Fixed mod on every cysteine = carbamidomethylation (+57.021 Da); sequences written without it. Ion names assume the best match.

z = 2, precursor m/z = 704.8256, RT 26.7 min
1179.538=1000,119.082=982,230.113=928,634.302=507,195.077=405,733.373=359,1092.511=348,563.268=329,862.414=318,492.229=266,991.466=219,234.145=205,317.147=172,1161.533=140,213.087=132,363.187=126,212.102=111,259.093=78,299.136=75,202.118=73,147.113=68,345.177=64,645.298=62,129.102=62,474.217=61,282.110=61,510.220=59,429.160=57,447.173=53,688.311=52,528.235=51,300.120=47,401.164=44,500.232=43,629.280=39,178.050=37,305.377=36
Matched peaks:
147.11: y1
234.15: y2
363.19: y3
492.23: y4
563.27: y5
634.30: y6
733.37: y7
862.41: y8
991.47: y9
1092.51: y10
1179.54: y11
230.11: b2
317.15: b3
129.10: y1-H2O
345.18: y3-H2O
474.22: y4-H2O
1161.53: y11-H2O
645.30: y12-H2O(2+)
212.10: b2-H2O
213.09: b2-NH3
299.14: b3-H2O
300.12: b3-NH3
401.16: b4-NH3
202.12: a2
259.09: int(EE)
447.17: int(STEE)
Peptide call: TQSTEEVAAEESK (0.99)
PTMs: none
Chemical formula: C56H93N15O27
Error: +0.1 ppm
Explained intensity: 76%
Bond coverage: 11 of 12
Taxon: Solanum lycopersicum

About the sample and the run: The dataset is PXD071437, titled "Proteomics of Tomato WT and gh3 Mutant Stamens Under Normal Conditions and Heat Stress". Sample organism: Solanum lycopersicum. Digestion protease: trypsin. Instrument = Q Exactive.